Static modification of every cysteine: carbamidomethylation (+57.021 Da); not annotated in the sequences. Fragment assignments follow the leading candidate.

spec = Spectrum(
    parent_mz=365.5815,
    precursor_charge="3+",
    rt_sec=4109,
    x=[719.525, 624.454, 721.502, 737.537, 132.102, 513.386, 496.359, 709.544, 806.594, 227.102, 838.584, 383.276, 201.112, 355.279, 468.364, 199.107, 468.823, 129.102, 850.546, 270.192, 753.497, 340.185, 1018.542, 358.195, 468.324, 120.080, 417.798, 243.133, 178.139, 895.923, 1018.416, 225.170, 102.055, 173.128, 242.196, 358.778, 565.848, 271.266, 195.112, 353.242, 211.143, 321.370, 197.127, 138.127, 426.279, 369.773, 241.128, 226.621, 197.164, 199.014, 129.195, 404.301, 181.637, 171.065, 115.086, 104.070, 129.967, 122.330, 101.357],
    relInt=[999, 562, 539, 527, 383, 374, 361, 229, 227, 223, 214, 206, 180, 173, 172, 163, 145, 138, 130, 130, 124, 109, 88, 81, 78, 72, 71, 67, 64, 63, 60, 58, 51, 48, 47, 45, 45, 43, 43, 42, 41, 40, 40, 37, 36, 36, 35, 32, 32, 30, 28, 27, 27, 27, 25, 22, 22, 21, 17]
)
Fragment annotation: 132.102 is y1 +L; 358.195 is y3 +PE; 270.192 is b2 +RL; 383.276 is b3 +L; 496.359 is b4 +I; 624.454 is b5 +K; 737.537 is b6 +L; 417.798 is b7^2 +P; 243.133 is y2-18; 340.185 is y3-18; 719.525 is b6-18; 242.196 is a2; 355.279 is a3; 468.364 is a4; 709.544 is a6; 199.107 is int. PE-28; 211.143 is int. LP; 227.102 is int. PE; 102.055 is imm. E
What it could be:
  RLLIKLPEL (almost certain)
Modifications: none
Chemical formula: C52H95N13O12
Monoisotopic mass: 1093.7223 Da
Explained intensity: 58%
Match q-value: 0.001
Order not fixed by the main ion series: R1-L2

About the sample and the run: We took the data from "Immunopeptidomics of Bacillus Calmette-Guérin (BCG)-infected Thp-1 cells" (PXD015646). Conditions of this sample: organism: Homo sapiens infected with Mycobacterium bovis BCG; strain: THP-1; material: macrophage-like cells (PMA-differentiated); treatment: infection with BCG-GFP; extract: HLA class I-bound peptides (W6/32 immunoprecipitation); fraction: pooled even HPLC fractions. No enzymatic digestion preceded the measurement of these peptides. Acquired on Orbitrap Fusion Lumos.